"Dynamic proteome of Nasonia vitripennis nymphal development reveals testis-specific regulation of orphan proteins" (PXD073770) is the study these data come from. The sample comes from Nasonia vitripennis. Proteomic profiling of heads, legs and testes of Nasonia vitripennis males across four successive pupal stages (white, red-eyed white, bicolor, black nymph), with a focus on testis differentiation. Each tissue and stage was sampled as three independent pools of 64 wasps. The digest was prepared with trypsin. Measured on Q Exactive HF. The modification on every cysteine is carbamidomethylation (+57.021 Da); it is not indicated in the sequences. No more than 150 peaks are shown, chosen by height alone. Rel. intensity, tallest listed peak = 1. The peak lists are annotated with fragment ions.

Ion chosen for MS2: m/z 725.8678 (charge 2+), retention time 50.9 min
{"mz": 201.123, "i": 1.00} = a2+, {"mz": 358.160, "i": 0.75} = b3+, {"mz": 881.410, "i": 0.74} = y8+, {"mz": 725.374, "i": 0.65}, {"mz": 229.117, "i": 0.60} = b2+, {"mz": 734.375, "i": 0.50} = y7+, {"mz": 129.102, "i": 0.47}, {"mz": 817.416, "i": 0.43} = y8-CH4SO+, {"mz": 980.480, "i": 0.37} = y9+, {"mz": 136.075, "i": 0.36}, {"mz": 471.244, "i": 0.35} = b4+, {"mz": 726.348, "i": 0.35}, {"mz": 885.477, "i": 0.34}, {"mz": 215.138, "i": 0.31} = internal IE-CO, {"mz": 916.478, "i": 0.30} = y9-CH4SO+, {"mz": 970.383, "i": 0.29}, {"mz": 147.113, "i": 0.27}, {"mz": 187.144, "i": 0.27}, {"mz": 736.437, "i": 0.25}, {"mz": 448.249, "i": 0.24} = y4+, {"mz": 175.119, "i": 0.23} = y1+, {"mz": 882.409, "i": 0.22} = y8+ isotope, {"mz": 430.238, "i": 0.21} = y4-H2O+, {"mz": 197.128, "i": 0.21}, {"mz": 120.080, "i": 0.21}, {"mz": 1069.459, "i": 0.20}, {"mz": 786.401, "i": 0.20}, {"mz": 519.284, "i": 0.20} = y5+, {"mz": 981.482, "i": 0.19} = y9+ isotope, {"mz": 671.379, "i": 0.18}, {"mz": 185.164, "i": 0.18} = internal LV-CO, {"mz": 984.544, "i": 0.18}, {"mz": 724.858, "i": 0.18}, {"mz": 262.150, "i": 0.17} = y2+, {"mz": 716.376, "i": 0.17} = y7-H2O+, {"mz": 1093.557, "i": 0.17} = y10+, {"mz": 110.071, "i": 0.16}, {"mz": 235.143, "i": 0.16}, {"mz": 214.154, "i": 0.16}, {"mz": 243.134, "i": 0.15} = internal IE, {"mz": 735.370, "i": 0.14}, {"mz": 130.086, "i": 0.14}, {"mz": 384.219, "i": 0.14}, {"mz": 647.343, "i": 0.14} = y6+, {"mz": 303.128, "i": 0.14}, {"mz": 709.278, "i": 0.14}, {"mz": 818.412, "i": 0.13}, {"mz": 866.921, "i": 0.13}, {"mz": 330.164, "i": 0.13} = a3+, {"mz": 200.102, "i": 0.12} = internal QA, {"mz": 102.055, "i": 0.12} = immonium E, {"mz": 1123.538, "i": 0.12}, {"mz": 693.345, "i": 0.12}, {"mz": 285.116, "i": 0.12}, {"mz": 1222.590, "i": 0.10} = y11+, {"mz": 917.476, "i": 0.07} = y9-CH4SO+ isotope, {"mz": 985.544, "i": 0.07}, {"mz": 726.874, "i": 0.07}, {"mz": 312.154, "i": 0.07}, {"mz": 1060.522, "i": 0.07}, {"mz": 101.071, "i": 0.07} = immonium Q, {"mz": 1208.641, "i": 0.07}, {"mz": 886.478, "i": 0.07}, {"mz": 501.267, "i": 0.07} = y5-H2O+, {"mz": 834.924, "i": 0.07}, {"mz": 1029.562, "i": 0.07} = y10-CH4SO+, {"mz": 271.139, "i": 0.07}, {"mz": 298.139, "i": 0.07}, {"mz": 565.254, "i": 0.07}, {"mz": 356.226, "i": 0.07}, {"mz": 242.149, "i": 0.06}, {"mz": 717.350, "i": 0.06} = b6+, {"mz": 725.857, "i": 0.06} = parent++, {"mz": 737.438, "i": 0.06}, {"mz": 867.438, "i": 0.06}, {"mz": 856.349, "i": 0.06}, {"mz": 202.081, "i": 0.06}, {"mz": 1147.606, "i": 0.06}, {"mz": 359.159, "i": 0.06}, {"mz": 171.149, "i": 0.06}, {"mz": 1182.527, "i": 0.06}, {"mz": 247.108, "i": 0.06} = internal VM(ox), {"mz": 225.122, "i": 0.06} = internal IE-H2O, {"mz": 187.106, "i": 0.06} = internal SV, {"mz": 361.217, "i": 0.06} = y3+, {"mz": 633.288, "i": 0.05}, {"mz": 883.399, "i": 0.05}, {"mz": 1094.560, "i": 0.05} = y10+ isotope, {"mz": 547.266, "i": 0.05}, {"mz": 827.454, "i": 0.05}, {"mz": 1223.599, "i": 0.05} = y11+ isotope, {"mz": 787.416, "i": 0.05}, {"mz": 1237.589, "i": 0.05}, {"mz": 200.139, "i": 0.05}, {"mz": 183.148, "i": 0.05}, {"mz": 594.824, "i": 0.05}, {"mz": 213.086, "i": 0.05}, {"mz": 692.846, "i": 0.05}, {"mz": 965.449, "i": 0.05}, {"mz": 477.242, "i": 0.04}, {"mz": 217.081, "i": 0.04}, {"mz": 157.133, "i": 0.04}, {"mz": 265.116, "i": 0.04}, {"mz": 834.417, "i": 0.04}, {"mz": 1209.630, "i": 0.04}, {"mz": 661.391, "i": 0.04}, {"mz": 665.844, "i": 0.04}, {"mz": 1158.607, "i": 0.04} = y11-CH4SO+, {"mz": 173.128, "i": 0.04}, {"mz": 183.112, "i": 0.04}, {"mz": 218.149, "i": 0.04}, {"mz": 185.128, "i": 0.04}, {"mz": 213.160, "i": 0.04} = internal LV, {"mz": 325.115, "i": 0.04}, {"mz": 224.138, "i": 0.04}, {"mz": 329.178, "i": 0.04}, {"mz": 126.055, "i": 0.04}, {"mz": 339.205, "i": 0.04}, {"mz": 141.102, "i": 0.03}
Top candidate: DIELVM(ox)SQASVSR 0.99
Chemical formula: C59H103N17O23S
Theoretical neutral mass: 1449.7133 Da
Matched intensity: 50%
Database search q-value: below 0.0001
Protein match: NAC-A/B domain-containing protein (100114855, A0A7M7G9L8)
Protein's organism: Nasonia vitripennis
Precursor neutral mass: 1449.721 Da